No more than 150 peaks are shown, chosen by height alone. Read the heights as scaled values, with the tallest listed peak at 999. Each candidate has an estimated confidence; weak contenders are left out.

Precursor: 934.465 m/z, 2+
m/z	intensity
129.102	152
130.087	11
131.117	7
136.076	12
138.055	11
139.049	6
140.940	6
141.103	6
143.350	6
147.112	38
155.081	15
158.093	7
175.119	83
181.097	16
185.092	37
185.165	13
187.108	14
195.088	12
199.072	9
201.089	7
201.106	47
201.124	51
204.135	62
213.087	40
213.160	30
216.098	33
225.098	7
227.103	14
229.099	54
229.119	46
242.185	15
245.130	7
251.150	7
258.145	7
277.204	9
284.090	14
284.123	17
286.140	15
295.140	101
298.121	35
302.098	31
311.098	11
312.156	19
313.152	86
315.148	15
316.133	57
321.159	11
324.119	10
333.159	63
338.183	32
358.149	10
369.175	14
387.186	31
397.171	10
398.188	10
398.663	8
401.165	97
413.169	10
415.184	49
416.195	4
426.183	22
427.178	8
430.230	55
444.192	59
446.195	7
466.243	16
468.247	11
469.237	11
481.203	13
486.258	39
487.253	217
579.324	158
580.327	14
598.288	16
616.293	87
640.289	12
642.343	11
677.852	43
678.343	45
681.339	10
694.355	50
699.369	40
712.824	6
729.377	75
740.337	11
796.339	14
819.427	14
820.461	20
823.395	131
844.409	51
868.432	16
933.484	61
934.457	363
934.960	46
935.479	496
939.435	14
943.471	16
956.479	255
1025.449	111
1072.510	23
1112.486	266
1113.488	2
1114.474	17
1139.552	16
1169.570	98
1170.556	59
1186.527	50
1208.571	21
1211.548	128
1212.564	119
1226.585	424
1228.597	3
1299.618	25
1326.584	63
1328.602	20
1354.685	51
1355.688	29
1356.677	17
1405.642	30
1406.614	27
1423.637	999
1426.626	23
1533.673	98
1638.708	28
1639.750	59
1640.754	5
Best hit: VEGDLKGPEVDIEGPEGK
Chance of being right: 99%
Modified residues: none; Formula: C80H130N20O31; Calculated mass: 1866.9211 Da; Matched intensity: 27%; Observed mass: 1866.915 Da; Order taken from the database: V1-E2, P15-E16
Interpreted peaks: 1226.59 y12; 487.25 y5; 129.10 y1-H2O; 1169.57 y11; 401.17 b4; 616.29 y6; 729.38 y7; 204.14 y2; 430.23 y4; 844.41 y8; 1354.69 y13; 201.12 a2; 415.18 internal-EGDL; 229.12 b2; 677.85 y13^2; 699.37 b7; 147.11 y1; 302.10 internal-EGD; 1355.69 y13 13C; 1072.51 y10; 1208.57 y12-H2O; 284.12 internal-GPE; 1139.55 b11; 598.29 y6-H2O; 943.47 y9; 286.14 b3; 187.11 y2-NH3; 284.09 internal-EGD-H2O; 469.24 y5-H2O; 130.09 y1-NH3; 642.34 b6; 413.17 internal-EGPE; 258.15 a3
Another precursor seems to contribute: MPSQPDVSSDEDIQYR/2 at m/z 933.91, with 175.12 y1; 229.10 b2; 316.13 b3; 338.18 y2; 444.19 b4; 466.24 y3; 579.32 y4; 694.36 y5; 823.40 y6; 1025.45 y8; 1112.49 y9; 1211.55 y10; 1326.58 y11; 1423.64 y12

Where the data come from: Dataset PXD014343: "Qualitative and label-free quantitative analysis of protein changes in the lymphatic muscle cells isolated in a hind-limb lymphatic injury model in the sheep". Material from Ovis aries was analysed. Sample details: material: primary lymphatic muscle cells (cultured); medium: DMEM high glucose with 10% fetal bovine serum; pooling: cells pooled from three sheep by leg of origin. The peptides come from proteins digested with trypsin. Source instrument: Q Exactive.